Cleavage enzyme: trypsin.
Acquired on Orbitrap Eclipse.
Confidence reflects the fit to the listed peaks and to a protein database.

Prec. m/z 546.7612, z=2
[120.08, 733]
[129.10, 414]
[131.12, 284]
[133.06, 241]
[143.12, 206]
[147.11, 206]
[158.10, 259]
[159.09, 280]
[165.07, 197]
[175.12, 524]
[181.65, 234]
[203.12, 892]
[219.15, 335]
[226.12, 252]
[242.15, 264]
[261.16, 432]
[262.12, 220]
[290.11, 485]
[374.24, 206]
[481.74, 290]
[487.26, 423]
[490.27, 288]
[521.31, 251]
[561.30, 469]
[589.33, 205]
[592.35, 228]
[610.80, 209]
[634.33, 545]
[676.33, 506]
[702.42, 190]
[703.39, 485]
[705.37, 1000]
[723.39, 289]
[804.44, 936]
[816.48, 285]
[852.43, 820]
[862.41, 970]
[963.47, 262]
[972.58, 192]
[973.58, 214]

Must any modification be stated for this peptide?
No, nothing to report.

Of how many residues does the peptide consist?
The peptide is 9 residues long.

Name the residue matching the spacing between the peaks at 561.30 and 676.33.
gap=115.03; residue=aspartate (D); residue mass=115.03

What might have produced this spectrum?
1) MVWDSALDR | 99%

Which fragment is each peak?
Imm-W: 159.09
y(1): 175.12
a(2): 203.12
y(5): 561.30
y(6): 676.33
y(7): 862.41
Probable second peptide in the scan: LQEMAFLNK, charge 2, m/z 547.29; its peaks: y(1) 147.11, b(2) 242.15, y(2) 261.16, y(3) 374.24, y(5) 592.35, y(6) 723.39, y(7) 852.43